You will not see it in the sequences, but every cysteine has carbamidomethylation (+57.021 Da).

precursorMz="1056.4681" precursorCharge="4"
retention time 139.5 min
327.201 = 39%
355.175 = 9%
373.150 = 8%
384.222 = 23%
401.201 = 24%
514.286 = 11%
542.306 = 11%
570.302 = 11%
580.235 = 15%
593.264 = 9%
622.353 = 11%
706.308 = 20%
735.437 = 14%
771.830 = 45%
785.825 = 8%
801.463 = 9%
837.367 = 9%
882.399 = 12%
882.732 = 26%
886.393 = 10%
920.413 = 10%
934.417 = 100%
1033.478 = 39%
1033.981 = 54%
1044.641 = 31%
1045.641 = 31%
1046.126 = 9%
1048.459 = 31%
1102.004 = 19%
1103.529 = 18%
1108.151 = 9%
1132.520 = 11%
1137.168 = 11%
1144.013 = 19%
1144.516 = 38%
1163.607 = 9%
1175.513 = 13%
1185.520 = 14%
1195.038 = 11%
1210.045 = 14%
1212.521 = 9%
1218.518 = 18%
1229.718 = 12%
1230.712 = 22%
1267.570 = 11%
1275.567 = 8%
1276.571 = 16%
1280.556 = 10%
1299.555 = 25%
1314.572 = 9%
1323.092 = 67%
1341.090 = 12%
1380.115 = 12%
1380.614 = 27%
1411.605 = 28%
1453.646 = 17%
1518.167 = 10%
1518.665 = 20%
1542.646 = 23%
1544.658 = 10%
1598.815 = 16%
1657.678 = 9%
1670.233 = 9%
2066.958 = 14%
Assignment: NVLGWEDAN[+0.9840]STEFNPESEHPVVIDMPEHNPGQMGGTMR (prob. 60%); else NVLGWEDANSTEFNPESEHPVVIDMPEHNPGQMGGTMR with an M+1 precursor (prob. 5%)
Precursor neutral mass: 4221.843 Da
Peak annotations under the best match: y9 = 934.417, y24++ = 1323.092, y19++ iso1 = 1033.981, y14++ = 771.830, b3 = 327.201, y19++ = 1033.478, y10 = 1048.459, y13 = 1411.605, y25++ iso1 = 1380.614, y24+++ iso1 = 882.732, y35+++ = 1299.555, b4 = 384.222, y14 = 1542.646, y27++ iso1 = 1518.665, y13++ = 706.308, y20++ = 1102.004, y33+++ = 1218.518, y26++ = 1453.646, int. PESEH = 580.235, y11 = 1185.520, y22++ = 1210.045, y32+++ = 1175.513, y24+++ = 882.399, y25++ = 1380.115, b24++ = 1341.090, b5 = 570.302, y31+++ = 1137.168, a5 = 542.306, y34+++ = 1280.556, y25+++ = 920.413, y27++ = 1518.167, y28+++ = 1046.126, y15 = 1657.678, y8 = 837.367, y12 = 1314.572, y11++ = 593.264, int. GWE = 373.150

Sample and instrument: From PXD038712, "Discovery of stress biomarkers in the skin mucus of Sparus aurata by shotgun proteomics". The sample was prepared from Sparus aurata. Sample details: material: skin mucus; treatment: repeated net-handling. The protease here was trypsin. The instrument was Q Exactive.